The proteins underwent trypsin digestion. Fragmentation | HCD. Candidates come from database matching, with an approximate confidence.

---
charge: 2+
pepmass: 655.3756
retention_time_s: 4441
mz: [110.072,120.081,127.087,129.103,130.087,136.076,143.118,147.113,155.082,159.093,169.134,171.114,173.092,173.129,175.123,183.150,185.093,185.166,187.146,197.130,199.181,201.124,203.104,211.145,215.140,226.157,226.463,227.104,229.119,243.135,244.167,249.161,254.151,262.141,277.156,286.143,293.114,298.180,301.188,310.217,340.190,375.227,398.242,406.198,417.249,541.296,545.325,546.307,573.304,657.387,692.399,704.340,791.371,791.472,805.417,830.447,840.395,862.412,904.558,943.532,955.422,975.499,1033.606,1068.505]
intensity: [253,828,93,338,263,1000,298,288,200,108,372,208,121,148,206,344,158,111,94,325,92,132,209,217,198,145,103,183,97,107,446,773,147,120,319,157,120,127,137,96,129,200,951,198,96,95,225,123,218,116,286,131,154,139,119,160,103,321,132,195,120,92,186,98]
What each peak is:
imm. Y 136.076
imm. F 120.081
a2 249.161
y1-H2O 129.103
b2 277.156
y1 147.113
y6 692.399
y1-NH3 130.087
y5 545.325
y3 375.227
b3 406.198
y9 1033.606
y7 791.472
y8 904.558
y2 262.141
int(IVFG) 417.249
What it could be:
#1 LYEIVFGILDK: 99%
Theoretical neutral mass: 1308.7329 Da | Matched intensity: 38% | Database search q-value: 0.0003 | Neutral mass: 1308.737 Da
Likely co-fragmented peptide: TTLTAALTM[+15.9949]ALASMGNSAPK (3+), giving b2 203.104, y2 244.167, y6 573.304, y7 704.340, y8 791.371, y9 862.412, y10 975.499